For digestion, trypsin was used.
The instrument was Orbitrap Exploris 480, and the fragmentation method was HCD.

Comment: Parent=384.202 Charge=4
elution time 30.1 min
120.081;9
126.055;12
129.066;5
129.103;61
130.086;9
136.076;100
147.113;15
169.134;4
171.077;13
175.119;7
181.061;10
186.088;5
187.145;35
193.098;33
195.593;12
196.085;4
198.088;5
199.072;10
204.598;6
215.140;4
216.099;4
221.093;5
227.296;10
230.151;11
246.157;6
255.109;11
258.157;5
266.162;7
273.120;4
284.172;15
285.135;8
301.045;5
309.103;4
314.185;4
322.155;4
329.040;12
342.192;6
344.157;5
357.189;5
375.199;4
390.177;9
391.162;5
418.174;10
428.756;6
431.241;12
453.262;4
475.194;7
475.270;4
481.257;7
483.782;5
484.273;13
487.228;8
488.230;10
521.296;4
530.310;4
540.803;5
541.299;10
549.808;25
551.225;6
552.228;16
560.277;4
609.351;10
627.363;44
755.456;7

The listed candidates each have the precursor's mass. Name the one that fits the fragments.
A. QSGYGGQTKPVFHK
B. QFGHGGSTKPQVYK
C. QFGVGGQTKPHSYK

QSGYGGQTKPVFHK, option A.

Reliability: secure, 99%
Annotated peaks: 136.076 -> imm(Y), 129.103 -> y1-H2O, 627.363 -> y5, 193.098 -> int GY-CO, 549.808 -> y10²⁺, 284.172 -> y2, 147.113 -> y1, 484.273 -> y8-NH3²⁺, 431.241 -> y3, 255.109 -> b3-H2O, 230.151 -> int TK, 418.174 -> b4-H2O, 199.072 -> b2-NH3, 541.299 -> y10-NH3²⁺, 120.081 -> imm(F), 130.086 -> y1-NH3, 285.135 -> int FH, 481.257 -> int PVFH, 475.194 -> b5-H2O, 266.162 -> y2-H2O, 755.456 -> y6, 428.756 -> y7²⁺, 221.093 -> int GY, 198.088 -> b2-H2O, 540.803 -> y10-H2O²⁺, 483.782 -> y8-H2O²⁺, 186.088 -> int GQ, 344.157 -> int GGQT, 314.185 -> y5²⁺, 273.120 -> b3, 530.310 -> y4, 216.099 -> b2, 521.296 -> y9²⁺